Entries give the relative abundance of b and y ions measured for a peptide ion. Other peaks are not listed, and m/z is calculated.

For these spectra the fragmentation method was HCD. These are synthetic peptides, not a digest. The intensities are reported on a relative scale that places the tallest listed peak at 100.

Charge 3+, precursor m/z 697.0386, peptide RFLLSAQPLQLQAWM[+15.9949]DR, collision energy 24
175.1190	3	y1
290.1459	5	y2
344.7107	4	b6²⁺
408.7400	13	b7²⁺
411.6818	4	y6²⁺
417.2609	3	b3
437.1813	9	y3
457.2664	24	b8²⁺
468.2238	7	y7²⁺
513.8083	11	b9²⁺
530.3449	10	b4
532.2531	5	y8²⁺
577.8376	18	b10²⁺
617.3770	9	b5
623.2606	31	y4
634.3797	21	b11²⁺
637.3215	50	y10²⁺
688.4141	15	b6
694.2977	41	y5
698.4090	7	b12²⁺
701.3508	2	y11²⁺
733.9276	15	b13²⁺
816.4727	100	b7
822.3563	37	y6
826.9672	1	b14²⁺
935.4404	30	y7
1026.6095	13	b9
1063.4989	27	y8
1154.6681	12	b10
1176.5830	3	y9
1267.7521	5	b11
1273.6357	12	y10

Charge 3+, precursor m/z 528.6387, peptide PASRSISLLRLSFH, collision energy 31
156.0768	100	y1
303.1452	6	y2
390.1772	2	y3
503.2613	2	y4
541.3275	6	b10²⁺
641.3855	19	b12²⁺
659.3624	2	y5
699.3784	4	b7
714.9197	81	b13²⁺
772.4464	2	y6
812.4625	4	b8

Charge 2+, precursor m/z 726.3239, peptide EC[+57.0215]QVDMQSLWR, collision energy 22
175.1190	18	y1
290.0805	21	b2
361.1983	33	y2
418.1391	15	b3
474.2823	9	y3
517.2075	12	b4
561.3143	41	y4
581.7873	11	y9²⁺
632.2344	4	b5
661.8026	8	y10²⁺
689.3729	30	y5
763.2750	6	b6
820.4134	27	y6
891.3335	4	b7
935.4404	100	y7
1034.5088	35	y8
1091.4496	3	b9
1162.5674	25	y9

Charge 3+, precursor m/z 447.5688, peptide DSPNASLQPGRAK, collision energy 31
147.1128	4	y1
203.0663	12	b2
264.6663	14	y5²⁺
431.2725	6	y4
464.2722	5	y9²⁺
521.2936	8	y10²⁺
528.3253	100	y5
569.8200	23	y11²⁺
656.3839	15	y6
769.4679	7	y7
856.4999	13	y8
927.5370	11	y9
1041.5800	6	y10

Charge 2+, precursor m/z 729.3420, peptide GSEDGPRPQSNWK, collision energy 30
147.1128	25	y1
333.1921	22	y2
447.2350	5	y3
534.2671	6	y4
535.2805	100	y9²⁺
592.7940	11	y10²⁺
656.2892	4	b12²⁺
657.3153	6	y11²⁺
699.3057	15	b7
759.3784	14	y6
924.4170	15	b9
1011.4490	3	b10
1069.5537	5	y9
1125.4919	47	b11
1311.5713	23	b12

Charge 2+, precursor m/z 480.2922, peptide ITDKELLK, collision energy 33
147.1128	82	y1
215.1390	21	b2
260.1969	26	y2
315.7129	4	y5²⁺
373.2263	8	y6²⁺
373.2809	19	y3
423.7502	50	y7²⁺
502.3235	21	y4
587.3035	39	b5
630.4185	34	y5
700.3876	48	b6
745.4454	59	y6
813.4716	4	b7
846.4931	100	y7